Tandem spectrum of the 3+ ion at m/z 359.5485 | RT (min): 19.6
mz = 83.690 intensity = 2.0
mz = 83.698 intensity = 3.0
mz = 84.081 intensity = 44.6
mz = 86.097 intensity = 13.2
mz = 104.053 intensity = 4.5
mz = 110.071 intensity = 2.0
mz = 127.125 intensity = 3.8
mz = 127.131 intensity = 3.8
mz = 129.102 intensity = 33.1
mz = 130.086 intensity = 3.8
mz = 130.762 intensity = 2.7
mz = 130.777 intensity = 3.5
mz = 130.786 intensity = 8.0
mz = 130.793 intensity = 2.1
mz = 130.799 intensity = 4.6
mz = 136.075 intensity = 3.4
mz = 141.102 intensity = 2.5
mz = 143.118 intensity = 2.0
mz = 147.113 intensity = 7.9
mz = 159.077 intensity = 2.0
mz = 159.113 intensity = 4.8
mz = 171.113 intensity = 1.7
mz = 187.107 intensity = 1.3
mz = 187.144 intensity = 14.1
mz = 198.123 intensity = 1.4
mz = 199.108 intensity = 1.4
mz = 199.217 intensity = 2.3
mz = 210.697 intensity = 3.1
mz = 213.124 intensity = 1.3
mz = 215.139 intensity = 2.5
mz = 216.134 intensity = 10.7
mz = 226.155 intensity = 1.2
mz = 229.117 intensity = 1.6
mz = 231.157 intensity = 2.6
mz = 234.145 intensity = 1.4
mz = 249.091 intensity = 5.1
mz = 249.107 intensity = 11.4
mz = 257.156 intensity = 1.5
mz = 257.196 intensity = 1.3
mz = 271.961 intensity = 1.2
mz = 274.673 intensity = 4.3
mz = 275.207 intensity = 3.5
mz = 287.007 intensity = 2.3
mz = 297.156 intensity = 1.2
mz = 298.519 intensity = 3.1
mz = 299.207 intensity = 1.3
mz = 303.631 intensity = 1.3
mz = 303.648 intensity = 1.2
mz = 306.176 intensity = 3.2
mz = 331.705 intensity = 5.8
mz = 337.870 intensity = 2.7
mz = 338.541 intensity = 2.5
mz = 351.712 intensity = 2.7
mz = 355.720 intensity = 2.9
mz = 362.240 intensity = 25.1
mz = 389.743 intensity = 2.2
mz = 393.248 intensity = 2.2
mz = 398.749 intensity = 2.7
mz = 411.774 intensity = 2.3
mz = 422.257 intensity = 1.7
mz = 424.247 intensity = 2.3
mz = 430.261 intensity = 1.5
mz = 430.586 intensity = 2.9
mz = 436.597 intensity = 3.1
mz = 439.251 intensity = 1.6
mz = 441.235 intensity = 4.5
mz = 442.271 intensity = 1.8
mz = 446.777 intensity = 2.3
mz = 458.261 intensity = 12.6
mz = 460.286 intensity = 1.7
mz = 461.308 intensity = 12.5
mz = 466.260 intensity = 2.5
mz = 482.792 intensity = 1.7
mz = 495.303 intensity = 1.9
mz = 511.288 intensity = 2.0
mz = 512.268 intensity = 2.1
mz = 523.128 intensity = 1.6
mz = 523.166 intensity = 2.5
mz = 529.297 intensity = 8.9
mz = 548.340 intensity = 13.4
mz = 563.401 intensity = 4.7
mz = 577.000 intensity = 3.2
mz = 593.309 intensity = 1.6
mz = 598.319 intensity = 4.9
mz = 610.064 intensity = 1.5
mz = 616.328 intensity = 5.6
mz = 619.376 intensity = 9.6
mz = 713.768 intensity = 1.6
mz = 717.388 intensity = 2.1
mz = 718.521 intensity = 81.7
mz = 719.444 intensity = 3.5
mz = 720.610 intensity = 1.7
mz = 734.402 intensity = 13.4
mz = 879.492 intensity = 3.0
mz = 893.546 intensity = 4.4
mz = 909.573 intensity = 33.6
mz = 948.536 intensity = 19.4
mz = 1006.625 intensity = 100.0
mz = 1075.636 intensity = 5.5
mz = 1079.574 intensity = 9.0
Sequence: KTIDASVSKK
Confidence: 0.99
Modifications: none
Molecular formula: C46H85N13O16
Error: -0.0 ppm
Bond coverage: 9 of 9
From protein: Activating transcription factor 7-interacting protein 1 (ATF7IP, Q6VMQ6)
Location: 938-947
Observed mass: 1075.624 Da
Order taken from the database: none
Peak identities: {"84.081": "Imm-K-NH3", "86.097": "Imm-L/I", "129.102": "y1-H2O", "130.086": "y1-NH3", "147.113": "y1", "213.124": "b2-NH3", "231.157": "y4(2+)", "257.196": "y2-H2O", "274.673": "y5(2+)", "275.207": "y2", "362.240": "y3", "424.247": "y8(2+)", "441.235": "b4-NH3", "458.261": "b4", "461.308": "y4", "466.260": "y9-NH3(2+)", "511.288": "b5-H2O", "512.268": "b5-NH3", "529.297": "b5", "548.340": "y5", "598.319": "b6-H2O", "616.328": "b6", "619.376": "y6", "734.402": "y7", "948.536": "y9"}

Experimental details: The sample was prepared from Homo sapiens. These peptides were analyzed without prior protease digestion. The measurements were made on orbitrap.